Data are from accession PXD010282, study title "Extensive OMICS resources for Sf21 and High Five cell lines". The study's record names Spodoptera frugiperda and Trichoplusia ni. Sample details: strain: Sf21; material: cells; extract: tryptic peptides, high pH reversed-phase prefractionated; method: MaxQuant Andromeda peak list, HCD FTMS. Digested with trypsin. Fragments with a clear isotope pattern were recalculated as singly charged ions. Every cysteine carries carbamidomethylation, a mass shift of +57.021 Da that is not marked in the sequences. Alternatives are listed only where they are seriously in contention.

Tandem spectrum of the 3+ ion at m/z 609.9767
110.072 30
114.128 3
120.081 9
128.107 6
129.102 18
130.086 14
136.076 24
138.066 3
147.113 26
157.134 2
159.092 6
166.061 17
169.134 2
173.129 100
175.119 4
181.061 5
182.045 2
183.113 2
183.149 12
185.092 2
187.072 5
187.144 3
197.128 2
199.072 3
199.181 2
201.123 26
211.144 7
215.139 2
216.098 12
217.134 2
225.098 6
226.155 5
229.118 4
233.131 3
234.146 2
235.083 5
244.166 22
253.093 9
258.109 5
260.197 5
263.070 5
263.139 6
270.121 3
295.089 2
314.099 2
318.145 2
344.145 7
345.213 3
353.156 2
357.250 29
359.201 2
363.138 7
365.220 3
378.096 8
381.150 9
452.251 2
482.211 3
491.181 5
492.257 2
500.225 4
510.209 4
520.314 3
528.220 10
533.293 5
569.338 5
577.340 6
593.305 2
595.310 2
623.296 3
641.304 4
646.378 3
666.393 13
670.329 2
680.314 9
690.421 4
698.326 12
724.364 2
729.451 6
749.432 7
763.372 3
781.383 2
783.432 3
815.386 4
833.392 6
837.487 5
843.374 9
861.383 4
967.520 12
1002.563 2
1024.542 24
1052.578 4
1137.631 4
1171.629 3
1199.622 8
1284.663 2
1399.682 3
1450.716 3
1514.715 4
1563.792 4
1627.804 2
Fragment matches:
110.07	Imm-H
129.10	y1-H2O
130.09	y1-NH3
147.11	y1
173.13	a2
183.11	b2-H2O
201.12	b2
226.16	y2-H2O
244.17	y2
344.15	internal LDD
345.21	y3
378.10	internal DDM[+15.9949]
491.18	internal LDDM[+15.9949]
533.29	y5
646.38	y6
783.43	y7
967.52	y9
1024.54	y10
1137.63	y11
1284.66	y12
1399.68	y13
1450.72	y14-CH4SO
1514.72	y14
1563.79	y15-CH4SO
1627.80	y15
Top candidate: SILDDM[+15.9949]LGPSHLTSTPK
Reliability: 99%
Molecular formula: C78H130N20O28S
Cleavages seen: 13 of 16
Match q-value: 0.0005
Neutral mass: 1826.908 Da